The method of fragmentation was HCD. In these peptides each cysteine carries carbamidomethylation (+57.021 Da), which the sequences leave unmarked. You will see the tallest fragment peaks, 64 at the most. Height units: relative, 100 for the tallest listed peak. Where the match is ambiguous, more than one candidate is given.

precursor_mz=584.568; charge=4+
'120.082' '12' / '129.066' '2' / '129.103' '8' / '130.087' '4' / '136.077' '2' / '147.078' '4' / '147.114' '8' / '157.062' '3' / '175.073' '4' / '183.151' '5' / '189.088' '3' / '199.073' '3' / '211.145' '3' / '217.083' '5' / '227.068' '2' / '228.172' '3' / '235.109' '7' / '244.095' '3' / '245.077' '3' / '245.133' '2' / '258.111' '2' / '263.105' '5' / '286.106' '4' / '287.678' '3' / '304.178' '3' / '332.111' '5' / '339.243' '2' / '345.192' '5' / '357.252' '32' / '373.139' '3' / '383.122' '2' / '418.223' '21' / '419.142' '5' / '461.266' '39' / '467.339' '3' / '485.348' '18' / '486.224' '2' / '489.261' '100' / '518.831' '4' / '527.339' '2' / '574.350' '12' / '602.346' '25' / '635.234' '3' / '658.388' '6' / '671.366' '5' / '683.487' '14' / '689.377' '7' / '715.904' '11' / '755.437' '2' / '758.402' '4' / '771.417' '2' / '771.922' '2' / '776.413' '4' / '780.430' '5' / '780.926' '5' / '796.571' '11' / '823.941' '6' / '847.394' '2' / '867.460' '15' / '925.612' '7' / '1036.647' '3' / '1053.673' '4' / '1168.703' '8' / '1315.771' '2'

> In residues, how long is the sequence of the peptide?
The peptide is 20 residues long.

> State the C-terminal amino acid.
It is lysine (K).

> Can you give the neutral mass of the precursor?
It is 2334.243 Da, since (m/z − 1.00728) × 4 gives that value.

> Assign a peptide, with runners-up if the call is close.
RFNAISSEDFDQELVVKPIK (99%)

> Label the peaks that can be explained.
imm F at 120.082 | y1-H2O at 129.103 | y1-NH3 at 130.087 | internal SS-CO at 147.078 | y1 at 147.114 | internal SS-H2O at 157.062 | internal SS at 175.073 | internal PI-CO at 183.151 | internal SE-CO at 189.088 | internal SE-H2O at 199.073 | internal PI at 211.145 | internal SE at 217.083 | internal ED-H2O at 227.068 | internal VK at 228.172 | internal DF-CO at 235.109 | internal DQ at 244.095 | internal ED at 245.077 | b4(2+) at 245.133 | internal QE at 258.111 | internal DF at 263.105 | b2 at 304.178 | internal SED at 332.111 | y3-H2O at 339.243 | b6(2+) at 345.192 | y3 at 357.252 | internal DQE at 373.139 | b3 at 418.223 | internal SSED at 419.142 | a4 at 461.266 | y4-H2O at 467.339 | y4 at 485.348 | internal DQEL at 486.224 | b4 at 489.261 | y9-NH3(2+) at 518.831 | y9(2+) at 527.339 | a5 at 574.350 | b5 at 602.346 | y11(2+) at 658.388 | b6-H2O at 671.366 | y6 at 683.487 | b6 at 689.377 | y12(2+) at 715.904 | b7-H2O at 758.402 | y13-H2O(2+) at 771.417 | y13-H2O(2+)+i at 771.922 | b7 at 776.413 | y13(2+) at 780.430 | y13(2+)+i at 780.926 | y7 at 796.571 | y14(2+) at 823.941 | y15(2+) at 867.460 | y8 at 925.612 | y9-NH3 at 1036.647 | y9 at 1053.673 | y10 at 1168.703 | y11 at 1315.771